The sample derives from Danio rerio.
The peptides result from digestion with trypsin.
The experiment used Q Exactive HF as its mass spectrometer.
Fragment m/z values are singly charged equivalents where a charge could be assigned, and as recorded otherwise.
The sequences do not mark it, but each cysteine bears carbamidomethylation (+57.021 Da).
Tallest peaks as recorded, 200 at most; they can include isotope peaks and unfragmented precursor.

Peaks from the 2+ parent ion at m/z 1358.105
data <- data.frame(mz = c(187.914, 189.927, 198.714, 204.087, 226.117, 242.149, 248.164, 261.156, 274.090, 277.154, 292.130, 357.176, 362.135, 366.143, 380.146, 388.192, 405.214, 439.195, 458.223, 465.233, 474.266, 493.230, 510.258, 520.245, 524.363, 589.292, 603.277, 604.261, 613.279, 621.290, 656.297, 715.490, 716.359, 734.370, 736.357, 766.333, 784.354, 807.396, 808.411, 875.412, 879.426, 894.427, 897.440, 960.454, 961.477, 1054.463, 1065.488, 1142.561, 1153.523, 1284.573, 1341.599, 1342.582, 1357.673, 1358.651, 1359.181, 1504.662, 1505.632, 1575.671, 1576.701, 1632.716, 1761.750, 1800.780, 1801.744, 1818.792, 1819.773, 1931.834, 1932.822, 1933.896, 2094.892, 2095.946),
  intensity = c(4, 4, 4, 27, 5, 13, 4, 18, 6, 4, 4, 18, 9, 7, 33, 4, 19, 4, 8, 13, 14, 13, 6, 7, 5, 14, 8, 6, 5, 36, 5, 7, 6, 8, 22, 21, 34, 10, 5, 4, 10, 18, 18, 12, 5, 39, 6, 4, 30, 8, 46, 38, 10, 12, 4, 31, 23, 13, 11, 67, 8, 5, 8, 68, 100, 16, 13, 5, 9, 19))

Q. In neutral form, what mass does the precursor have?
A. The m/z less the proton mass (1.00728), all multiplied by 2, is 2714.195 Da.

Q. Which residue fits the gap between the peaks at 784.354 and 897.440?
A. Observed 113.086, residue mass 113.084, matched to leucine or isoleucine (L/I).

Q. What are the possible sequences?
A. YTDLQYIGEGAYGMVCSAFDNVNK (99%)

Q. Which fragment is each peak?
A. 242.149 (int. LQ), 261.156 (y2), 277.154 (int. YI), 292.130 (int. QY), 357.176 (int. DLQ), 362.135 (b3-H2O), 380.146 (b3), 405.214 (int. LQY), 458.223 (int. TDLQ), 465.233 (a4), 474.266 (y4), 493.230 (b4), 520.245 (int. DLQY), 589.292 (y5), 603.277 (b5-H2O), 604.261 (b5-NH3), 621.290 (b5), 736.357 (y6), 766.333 (b6-H2O), 784.354 (b6), 807.396 (y7), 879.426 (b7-H2O), 894.427 (y8), 897.440 (b7), 1054.463 (y9), 1065.488 (b9-H2O), 1153.523 (y10), 1284.573 (y11), 1341.599 (y12), 1504.662 (y13), 1575.671 (y14), 1632.716 (y15), 1761.750 (y16), 1800.780 (y17-H2O), 1801.744 (y17-NH3), 1818.792 (y17), 1931.834 (y18), 1932.822 (y18 13C), 2094.892 (y19)